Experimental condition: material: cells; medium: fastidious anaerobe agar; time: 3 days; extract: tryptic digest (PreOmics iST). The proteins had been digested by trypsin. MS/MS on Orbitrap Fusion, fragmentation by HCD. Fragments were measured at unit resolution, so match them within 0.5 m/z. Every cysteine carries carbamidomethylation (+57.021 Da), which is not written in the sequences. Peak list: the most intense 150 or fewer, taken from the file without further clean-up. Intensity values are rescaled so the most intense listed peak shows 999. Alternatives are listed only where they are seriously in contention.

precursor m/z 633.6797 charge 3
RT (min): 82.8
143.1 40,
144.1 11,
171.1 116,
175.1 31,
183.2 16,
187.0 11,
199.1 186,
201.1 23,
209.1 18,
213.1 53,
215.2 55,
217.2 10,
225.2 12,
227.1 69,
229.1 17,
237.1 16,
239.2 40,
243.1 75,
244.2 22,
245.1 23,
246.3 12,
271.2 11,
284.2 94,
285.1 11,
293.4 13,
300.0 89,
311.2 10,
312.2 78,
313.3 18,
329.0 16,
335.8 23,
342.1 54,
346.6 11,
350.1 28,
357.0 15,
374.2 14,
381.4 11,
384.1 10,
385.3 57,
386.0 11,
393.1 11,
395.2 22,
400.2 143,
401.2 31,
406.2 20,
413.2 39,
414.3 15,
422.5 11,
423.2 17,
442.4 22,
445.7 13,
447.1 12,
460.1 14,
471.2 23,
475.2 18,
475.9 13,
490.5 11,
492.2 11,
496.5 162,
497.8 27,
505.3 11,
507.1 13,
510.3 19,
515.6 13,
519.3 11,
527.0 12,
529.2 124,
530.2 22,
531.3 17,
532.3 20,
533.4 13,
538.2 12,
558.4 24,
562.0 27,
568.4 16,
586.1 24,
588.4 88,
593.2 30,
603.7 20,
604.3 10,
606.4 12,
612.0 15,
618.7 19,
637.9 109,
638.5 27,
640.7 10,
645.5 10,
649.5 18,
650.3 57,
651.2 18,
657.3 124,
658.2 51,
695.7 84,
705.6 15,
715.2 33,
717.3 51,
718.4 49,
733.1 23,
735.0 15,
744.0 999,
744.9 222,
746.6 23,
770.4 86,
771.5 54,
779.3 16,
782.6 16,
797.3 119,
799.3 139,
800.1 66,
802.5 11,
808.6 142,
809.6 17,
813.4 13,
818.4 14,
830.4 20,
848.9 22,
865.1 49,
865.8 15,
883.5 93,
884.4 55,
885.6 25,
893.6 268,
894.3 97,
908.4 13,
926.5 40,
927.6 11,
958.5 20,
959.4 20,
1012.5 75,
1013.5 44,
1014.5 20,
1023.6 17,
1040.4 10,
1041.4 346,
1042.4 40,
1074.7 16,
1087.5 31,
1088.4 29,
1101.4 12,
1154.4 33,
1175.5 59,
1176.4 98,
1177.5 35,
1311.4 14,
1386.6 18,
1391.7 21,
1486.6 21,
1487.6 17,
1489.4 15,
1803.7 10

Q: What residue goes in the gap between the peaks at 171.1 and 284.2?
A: They sit 113.1 apart, and that matches leucine or isoleucine (L/I) (residue mass 113.1).

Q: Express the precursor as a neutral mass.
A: 1898.017 Da, where the mass equals 3 times (m/z − 1.00728).

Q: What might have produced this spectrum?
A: LGLEPDVYELLKEPQR
Est. probability: 99%

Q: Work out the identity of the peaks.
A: y(12)^2 (744.0); y(15)^2 (893.6); y(12)^3 (496.5); y(3) (400.2); y(13)^2 (808.6); b(14)^2 or y(13)-18^2 (799.3); y(5) (657.3); y(4) (529.2); b(2) (171.1); y(10)^2 (637.9); b(3) (284.2); y(7) (883.5); y(9)^2 (588.4); y(6) (770.4); y(11)^2 (695.7); y(8) (1012.5); y(9) (1175.5); a(4) (385.3); y(6) iso1 (771.5); y(5) iso1 (658.2); y(14)^2 (865.1); y(8) iso1 (1013.5); a(2) (143.1); b(4) (413.2); y(3) iso1 (401.2); y(1) (175.1); y(8)-18^2 (497.8); y(7)^2 (442.4); y(4) iso1 (530.2); b(4)-18 (395.2); y(12) (1486.6); y(12) iso1 (1487.6); b(4) iso1 (414.3)

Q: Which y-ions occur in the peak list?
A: y1, y3, y4, y5, y6, y7, y8, y9, y10, y11, y12, y13, y14 and y15.

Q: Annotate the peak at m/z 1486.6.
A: m/z 1486.6: y(12), the last 12 residues (PDVYELLKEPQR), charge 1+.

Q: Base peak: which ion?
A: It is y(12)^2 at m/z 744.0: the last 12 residues (PDVYELLKEPQR), charge 2+.

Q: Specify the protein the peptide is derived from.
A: Glutamate dehydrogenase (gluD, D6GU59), residues 22 to 37.